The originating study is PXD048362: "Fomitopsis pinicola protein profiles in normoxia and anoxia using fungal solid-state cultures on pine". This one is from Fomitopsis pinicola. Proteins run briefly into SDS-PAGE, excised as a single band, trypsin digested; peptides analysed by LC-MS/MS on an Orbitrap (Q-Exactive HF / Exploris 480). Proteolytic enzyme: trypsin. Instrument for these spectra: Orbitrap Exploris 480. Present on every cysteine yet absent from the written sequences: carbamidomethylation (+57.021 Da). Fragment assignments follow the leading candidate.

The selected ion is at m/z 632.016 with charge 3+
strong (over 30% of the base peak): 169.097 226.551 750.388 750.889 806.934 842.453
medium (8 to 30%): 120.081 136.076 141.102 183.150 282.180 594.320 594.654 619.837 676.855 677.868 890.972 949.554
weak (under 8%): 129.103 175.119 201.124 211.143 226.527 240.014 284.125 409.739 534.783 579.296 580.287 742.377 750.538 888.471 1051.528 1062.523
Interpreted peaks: 120.08 [imm. F], 136.08 [imm. Y], 141.10 [int(PA-CO)], 169.10 [int(PA)], 175.12 [y1], 183.15 [a2], 211.14 [b2], 282.18 [b3], 534.78 [y9(2+)], 579.30 [y5], 594.32 [y16(3+)], 594.65 [y16(3+) 13C], 619.84 [y11(2+)], 676.86 [y12(2+)], 750.39 [y13(2+)], 750.89 [y13(2+) 13C], 806.93 [y14(2+)], 842.45 [y15(2+)], 888.47 [y8-NH3], 890.97 [y16(2+)], 1051.53 [y9-NH3]
Proposed peptides:
1. IPALFNGLYGLRPSYGR: almost certain
PTMs: none | Explained intensity: 74% | Bond coverage: 9 of 16 | Protein: Amidase domain-containing protein (FOMPIDRAFT_1045800, S8FTI5) | Measured neutral mass: 1893.026 Da